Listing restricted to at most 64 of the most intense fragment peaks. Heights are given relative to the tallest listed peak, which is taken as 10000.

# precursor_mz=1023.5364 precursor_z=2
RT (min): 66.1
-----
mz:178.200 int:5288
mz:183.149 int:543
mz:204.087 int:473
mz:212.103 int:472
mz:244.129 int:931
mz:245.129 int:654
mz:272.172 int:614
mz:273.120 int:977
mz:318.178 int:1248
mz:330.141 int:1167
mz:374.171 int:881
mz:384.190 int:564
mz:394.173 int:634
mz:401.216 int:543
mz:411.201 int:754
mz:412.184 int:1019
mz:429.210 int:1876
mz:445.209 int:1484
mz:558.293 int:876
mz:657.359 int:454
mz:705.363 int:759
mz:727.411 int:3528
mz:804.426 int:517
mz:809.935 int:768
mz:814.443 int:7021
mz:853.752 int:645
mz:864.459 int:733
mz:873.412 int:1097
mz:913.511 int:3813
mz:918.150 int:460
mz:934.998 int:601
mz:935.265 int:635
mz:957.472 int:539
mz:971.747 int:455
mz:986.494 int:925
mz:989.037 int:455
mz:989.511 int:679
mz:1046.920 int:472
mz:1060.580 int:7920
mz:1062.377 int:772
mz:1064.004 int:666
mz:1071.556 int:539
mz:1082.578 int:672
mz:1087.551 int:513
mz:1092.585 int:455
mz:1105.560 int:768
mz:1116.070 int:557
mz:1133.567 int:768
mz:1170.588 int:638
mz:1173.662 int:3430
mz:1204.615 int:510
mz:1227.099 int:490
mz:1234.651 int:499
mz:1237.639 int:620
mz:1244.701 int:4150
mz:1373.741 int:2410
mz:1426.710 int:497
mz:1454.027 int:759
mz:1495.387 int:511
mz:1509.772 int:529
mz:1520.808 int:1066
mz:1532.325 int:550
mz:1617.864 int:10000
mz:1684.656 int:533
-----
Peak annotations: y2 +RP at 272.172, y7 at 727.411, y8 +S at 814.443, y9 +V at 913.511, y10 +F at 1060.580, y11 +I at 1173.662, y12 +A at 1244.701, y13 +E at 1373.741, y14 +F at 1520.808, y15 +P at 1617.864, b3 +VGS at 244.129, b5 +GQ at 429.210, b9 at 873.412, b10 +I at 986.494, b11 +F at 1133.567, y16-H2O++ at 864.459, b5-H2O at 411.201, b5-NH3 at 412.184, a5 at 401.216, internal-PF at 245.129, internal-SGQ at 273.120, internal-GSGQ at 330.141, internal-PFE at 374.171, internal-PFEA at 445.209, internal-PFEAI at 558.293, internal-PFEAIF at 705.363
Putative peptide: VGSGQPFEAIFVSPTGSIRP, very strong, 99%
PTMs: none; Theoretical neutral mass: 2045.0582 Da; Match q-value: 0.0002

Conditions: The sample material stems from Physcomitrium patens. Peptidomic mass spectrometry of the moss Physcomitrella patens was used to validate translation of small open reading frames predicted in long non-coding RNAs. Experimental condition: material: gametophore; extract: endogenous peptides. Protease treatment was omitted before the peptides were measured. The measurements used Q Exactive HF as the mass spectrometer and HCD for fragmentation.